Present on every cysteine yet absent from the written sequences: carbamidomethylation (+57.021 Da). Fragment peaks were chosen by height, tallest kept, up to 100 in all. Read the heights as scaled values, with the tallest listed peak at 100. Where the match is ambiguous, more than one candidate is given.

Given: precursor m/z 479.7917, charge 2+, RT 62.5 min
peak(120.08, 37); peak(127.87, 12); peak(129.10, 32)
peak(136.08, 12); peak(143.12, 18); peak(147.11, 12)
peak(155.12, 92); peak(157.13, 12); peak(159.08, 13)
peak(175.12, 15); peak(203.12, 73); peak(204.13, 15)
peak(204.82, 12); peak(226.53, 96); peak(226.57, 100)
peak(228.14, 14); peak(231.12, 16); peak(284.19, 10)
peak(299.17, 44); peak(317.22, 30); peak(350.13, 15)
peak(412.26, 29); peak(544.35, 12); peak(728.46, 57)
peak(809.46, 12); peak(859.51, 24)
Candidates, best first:
1. VMAINILGK, probability 0.99
Mods: none
Molecular formula: C43H79N11O11S
Calculated mass: 957.5681 Da
Precursor error: +0.8 ppm
Bond coverage: 6 of 8
Observed mass: 957.569 Da
Residues whose order the peaks leave open: A3-I4, N5-I6
Ions assigned:
- 203.12: a2
- 728.46: y7
- 299.17: internal AIN
- 129.10: y1-18
- 317.22: y3
- 412.26: internal AINI
- 859.51: y8
- 231.12: b2
- 204.13: y2
- 147.11: y1
- 544.35: y5

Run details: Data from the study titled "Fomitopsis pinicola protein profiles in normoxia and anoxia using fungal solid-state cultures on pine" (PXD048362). Species sampled: Fomitopsis pinicola. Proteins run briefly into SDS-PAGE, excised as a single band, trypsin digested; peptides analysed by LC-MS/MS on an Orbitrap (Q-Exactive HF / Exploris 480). Peptides were produced with trypsin as the protease. Data acquired on Orbitrap Exploris 480.